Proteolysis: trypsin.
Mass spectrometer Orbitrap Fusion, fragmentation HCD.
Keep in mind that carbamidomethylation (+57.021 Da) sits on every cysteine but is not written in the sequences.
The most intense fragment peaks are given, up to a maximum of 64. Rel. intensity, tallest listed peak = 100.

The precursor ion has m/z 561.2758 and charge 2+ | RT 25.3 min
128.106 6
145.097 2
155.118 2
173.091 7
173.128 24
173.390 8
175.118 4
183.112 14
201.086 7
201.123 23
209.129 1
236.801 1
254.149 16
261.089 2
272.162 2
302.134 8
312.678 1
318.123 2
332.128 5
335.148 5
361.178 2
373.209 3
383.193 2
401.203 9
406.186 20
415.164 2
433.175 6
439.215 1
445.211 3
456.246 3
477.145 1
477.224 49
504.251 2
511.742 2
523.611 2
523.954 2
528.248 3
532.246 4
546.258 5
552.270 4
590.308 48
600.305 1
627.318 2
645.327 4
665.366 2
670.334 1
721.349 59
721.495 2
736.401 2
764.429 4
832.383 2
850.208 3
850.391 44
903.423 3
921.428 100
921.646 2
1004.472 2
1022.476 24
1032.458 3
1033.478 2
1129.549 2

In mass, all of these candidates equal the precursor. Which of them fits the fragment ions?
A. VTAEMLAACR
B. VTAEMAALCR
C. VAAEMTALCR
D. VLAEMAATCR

A
The number of matched b and y ions is 16 for A, 13 for B, 4 for C and 4 for D.

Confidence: almost certain
Ion assignments: 145.10: TA-CO internal; 173.09: TA internal; 173.13: a2; 175.12: y1; 183.11: b2-H2O; 201.09: AE internal; 201.12: b2; 254.15: b3-H2O; 261.09: EM internal; 272.16: b3; 302.13: TAE internal; 318.12: y2-NH3; 332.13: AEM internal; 335.15: y2; 361.18: y6^2; 373.21: a4; 383.19: b4-H2O; 401.20: b4; 406.19: y3; 433.18: TAEM internal; 445.21: AEML internal; 477.22: y4; 504.25: a5; 511.74: y9^2; 532.25: b5; 552.27: precursor-H2O^2; 590.31: y5; 627.32: b6-H2O; 645.33: b6; 721.35: y6; 832.38: y7-H2O; 850.39: y7; 903.42: y8-H2O; 921.43: y8; 1004.47: y9-H2O; 1022.48: y9